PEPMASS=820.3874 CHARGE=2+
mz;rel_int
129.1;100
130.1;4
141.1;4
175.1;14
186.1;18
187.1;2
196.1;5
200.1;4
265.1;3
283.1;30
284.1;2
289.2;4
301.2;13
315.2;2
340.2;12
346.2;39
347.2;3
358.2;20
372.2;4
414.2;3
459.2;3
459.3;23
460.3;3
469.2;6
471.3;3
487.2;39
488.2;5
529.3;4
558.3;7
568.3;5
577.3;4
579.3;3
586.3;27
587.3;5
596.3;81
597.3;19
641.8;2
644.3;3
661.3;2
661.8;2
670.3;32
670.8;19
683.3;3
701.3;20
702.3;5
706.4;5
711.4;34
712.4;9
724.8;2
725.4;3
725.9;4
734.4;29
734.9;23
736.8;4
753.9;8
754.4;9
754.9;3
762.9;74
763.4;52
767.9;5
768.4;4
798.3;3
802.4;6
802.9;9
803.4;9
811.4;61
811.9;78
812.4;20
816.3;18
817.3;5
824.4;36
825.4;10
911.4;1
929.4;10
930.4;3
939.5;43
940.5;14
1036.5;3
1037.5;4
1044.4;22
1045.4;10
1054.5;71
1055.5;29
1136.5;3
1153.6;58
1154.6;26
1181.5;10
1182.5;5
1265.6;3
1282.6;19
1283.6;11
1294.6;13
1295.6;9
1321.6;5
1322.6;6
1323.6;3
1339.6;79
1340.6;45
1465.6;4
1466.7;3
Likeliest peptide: WIEQHMNPDLSNR (95%)
Modifications: none | Elemental formula: C70H106N22O22S | Calculated mass: 1638.7573 Da | Precursor mass error: +1.8 ppm | Matched intensity: 19% | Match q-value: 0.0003 | Residues whose order the peaks leave open: W1-I2, E3-N7, D9-S11
Interpreted peaks: y(1) = 175.1, y(2) = 289.2, y(3)-H2O = 358.2, y(4)-H2O = 471.3, a(4) = 529.3, y(5)-H2O = 586.3, y(11)^2+ = 670.8, y(6)-H2O = 683.3, y(6) = 701.3, y(6) M+1 = 702.3, y(7)-NH3 = 798.3, parent-H2O^2+ = 811.4, y(8)-NH3 = 929.4, y(8)-NH3 M+1 = 930.4, b(7) = 939.5, b(7) M+1 = 940.5, b(8) = 1036.5, y(11)-H2O = 1322.6, y(11) = 1340.6, b(12) = 1465.6, b(12) M+1 = 1466.7

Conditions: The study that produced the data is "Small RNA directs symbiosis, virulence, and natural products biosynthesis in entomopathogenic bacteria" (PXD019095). The sample analysed here came from Photorhabdus laumondii. The sample was digested using trypsin. Data were collected on Q Exactive. Fragment m/z values are accurate only to about 0.5.